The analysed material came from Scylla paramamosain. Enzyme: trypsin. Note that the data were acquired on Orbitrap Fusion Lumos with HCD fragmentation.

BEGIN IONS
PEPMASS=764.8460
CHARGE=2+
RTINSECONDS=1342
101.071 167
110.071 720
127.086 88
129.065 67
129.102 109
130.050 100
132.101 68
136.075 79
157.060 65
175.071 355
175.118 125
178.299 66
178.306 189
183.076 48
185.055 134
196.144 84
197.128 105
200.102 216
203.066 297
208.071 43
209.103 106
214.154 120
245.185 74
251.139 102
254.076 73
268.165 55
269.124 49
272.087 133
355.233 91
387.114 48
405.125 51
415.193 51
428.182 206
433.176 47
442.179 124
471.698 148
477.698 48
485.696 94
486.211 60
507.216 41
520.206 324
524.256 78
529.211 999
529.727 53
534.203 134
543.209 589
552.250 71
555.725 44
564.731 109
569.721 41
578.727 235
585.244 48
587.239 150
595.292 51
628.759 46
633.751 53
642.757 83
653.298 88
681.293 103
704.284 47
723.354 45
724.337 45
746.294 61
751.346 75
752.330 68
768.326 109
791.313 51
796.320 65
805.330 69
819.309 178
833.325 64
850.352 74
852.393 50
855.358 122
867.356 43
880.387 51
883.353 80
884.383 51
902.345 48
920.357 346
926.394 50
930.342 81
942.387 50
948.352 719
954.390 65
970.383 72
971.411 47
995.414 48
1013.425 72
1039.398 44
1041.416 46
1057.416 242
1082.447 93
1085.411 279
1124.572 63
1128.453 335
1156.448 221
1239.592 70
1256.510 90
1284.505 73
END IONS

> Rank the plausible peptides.
DSSDEEREHAQIL
Reliability: 0.99

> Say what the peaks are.
101.071 imm Q, 110.071 imm H, 132.101 y1, 175.071 a2, 185.055 b2-H2O, 203.066 b2, 245.185 y2, 272.087 b3-H2O, 355.233 y3-H2O, 387.114 b4-H2O, 405.125 b4, 415.193 int(EER), 534.203 b9-H2O++, 543.209 b9++, 552.250 int(EREH), 569.721 b10-H2O++, 578.727 b10++, 633.751 b11-H2O++, 642.757 b11++, 791.313 a7, 819.309 b7, 920.357 a8, 930.342 b8-H2O, 948.352 b8, 1057.416 a9, 1085.411 b9, 1124.572 y9, 1128.453 a10, 1156.448 b10, 1239.592 y10, 1256.510 a11, 1284.505 b11

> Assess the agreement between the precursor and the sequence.
Theoretical m/z 764.8473; mass error -1.8 ppm.